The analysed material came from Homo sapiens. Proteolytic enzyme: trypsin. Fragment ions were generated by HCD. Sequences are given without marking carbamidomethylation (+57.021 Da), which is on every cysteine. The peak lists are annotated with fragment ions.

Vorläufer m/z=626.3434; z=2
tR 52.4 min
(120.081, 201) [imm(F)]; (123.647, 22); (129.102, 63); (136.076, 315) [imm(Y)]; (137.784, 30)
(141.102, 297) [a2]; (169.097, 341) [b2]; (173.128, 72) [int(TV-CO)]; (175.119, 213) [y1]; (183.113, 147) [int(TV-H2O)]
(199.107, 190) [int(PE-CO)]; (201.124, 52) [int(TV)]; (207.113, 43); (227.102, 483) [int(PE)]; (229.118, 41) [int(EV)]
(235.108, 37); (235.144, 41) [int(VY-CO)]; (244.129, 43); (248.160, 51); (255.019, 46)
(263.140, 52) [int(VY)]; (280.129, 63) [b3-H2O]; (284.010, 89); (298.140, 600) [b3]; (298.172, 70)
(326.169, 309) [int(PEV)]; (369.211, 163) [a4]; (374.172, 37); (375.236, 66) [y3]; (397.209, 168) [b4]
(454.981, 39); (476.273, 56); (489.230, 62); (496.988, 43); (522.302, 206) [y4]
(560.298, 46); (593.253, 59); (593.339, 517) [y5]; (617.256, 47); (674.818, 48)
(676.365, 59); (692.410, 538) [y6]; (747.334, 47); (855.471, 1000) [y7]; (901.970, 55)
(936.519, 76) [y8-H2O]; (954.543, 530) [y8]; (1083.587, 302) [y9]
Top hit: APEVYVAFTVR (prob. 99%)
Mods: none
Elemental formula: C59H90N14O16
Share of listed intensity explained: 86%
Bonds covered: 8 of 10
Measured neutral mass: 1250.672 Da